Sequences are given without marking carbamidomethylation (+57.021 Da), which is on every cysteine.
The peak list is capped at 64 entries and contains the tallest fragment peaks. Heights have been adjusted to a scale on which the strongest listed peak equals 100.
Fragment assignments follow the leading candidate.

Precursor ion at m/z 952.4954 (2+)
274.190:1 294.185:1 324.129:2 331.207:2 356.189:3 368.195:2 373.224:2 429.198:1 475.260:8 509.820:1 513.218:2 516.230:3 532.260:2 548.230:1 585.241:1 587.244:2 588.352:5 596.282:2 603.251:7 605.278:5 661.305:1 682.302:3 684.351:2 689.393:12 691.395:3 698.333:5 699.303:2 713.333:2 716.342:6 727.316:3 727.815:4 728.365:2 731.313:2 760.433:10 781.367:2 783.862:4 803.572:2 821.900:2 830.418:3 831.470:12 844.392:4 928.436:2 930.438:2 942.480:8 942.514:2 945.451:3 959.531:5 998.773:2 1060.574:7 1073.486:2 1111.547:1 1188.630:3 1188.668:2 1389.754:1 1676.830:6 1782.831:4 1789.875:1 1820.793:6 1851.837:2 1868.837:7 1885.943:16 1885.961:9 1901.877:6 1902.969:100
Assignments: y2 274.190, y4 475.260, y5 588.352, y6 689.393, y7 760.433, y8 831.470, y9 959.531, y10 1060.574, y11 1188.630, y15 1676.830, b3 356.189, b4 516.230, b5 603.251, b6 716.342, b7 844.392, b8 945.451, b9 1073.486, y9-NH3 942.514, y15-NH3²⁺ 830.418, b5-H2O 585.241, b6-H2O 698.333, b6-NH3 699.303, b8-NH3 928.436
Call: LNQCSLQTQAATLNSVR [high]
Mods: only the fixed ones; Chemical formula: C77H134N26O28S; Calculated monoisotopic mass: 1902.9582 Da; Error: +9.5 ppm; Matched intensity: 33%; Bonds covered: 13 of 16; Taxon: Mus musculus; Observed mass: 1902.976 Da; Stretches of unproven order: L1-N2, N14-S15, V16-R17

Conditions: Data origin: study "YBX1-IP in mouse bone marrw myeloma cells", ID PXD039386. organism=Mus musculus. Recorded for this sample: material: bone marrow myeloma cells; treatment: immunoprecipitation with anti-YBX1 antibody; extract: YBX1 immunoprecipitate, in-gel trypsin digest. Peptides were generated by digestion with trypsin. Fragment spectra were generated by CID and measured on Q Exactive HF.